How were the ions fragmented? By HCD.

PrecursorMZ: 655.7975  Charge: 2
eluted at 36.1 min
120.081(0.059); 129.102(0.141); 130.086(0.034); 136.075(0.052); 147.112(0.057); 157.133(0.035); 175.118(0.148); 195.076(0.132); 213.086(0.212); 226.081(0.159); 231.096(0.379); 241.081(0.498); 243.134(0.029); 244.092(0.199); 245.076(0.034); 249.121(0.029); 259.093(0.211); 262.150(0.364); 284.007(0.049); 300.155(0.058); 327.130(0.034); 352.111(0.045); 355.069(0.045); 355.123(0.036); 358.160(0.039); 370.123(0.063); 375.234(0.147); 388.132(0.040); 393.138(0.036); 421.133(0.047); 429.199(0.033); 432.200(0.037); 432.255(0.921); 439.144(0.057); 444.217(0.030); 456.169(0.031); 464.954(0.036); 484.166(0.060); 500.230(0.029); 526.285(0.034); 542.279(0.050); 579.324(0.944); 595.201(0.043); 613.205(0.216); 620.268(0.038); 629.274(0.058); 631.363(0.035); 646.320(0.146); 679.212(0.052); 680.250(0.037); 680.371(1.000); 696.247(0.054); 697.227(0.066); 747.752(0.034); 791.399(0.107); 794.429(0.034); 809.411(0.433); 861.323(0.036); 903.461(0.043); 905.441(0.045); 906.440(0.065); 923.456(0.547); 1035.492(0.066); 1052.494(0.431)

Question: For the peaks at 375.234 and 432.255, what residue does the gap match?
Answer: Gap 57.021: glycine (G), residue mass 57.021.

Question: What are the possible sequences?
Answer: EEENETFGLSR
Match confidence: 99%
Close rivals: none close

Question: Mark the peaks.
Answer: imm F 120.081, y1+ 175.118, EN-H2O internal 226.081, a2+ 231.096, b2-H2O+ 241.081, EN internal 244.092, TF internal 249.121, b2+ 259.093, y2+ 262.150, b3-H2O+ 370.123, y3+ 375.234, b3+ 388.132, y4+ 432.255, b4-H2O+ 484.166, y5+ 579.324, b5-H2O+ 613.205, y6+ 680.371, y7-H2O+ 791.399, y7+ 809.411, b7-H2O+ 861.323, y8-H2O+ 905.441, y8+ 923.456, y9+ 1052.494

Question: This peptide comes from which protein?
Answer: Nexilin (NEXN, Q0ZGT2), residues 419 to 429.

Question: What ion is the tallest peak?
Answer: Ion y6+ is the peak at m/z 680.371: the last 6 residues (TFGLSR), charge 1+.